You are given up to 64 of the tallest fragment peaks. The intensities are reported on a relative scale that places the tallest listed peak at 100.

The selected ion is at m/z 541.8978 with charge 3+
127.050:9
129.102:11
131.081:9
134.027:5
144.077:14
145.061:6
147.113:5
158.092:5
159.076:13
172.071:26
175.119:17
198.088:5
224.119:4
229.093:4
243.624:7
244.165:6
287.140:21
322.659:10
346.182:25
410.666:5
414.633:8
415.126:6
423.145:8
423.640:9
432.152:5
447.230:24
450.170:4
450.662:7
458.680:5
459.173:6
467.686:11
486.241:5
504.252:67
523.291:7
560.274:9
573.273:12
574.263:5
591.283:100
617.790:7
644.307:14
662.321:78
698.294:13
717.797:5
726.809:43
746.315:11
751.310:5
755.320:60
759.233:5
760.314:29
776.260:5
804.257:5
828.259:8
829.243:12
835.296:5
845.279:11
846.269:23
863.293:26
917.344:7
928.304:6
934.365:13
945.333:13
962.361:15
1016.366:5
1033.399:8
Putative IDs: no peptide assigned
Neutral mass: 1622.672 Da

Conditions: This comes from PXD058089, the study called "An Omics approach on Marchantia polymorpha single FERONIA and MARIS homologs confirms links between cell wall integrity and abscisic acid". The sample analysed here came from Marchantia polymorpha. The sample: run type: fraction series; material: thallus with rhizoids; pooled conditions: Tak-1, Tak-2, Mpfer-1, Mpmri-1; extract: strong cation exchange fractionation; fraction: SCX fraction 5. The enzyme used for digestion was trypsin. Instrument and fragmentation method: Q Exactive Plus, HCD.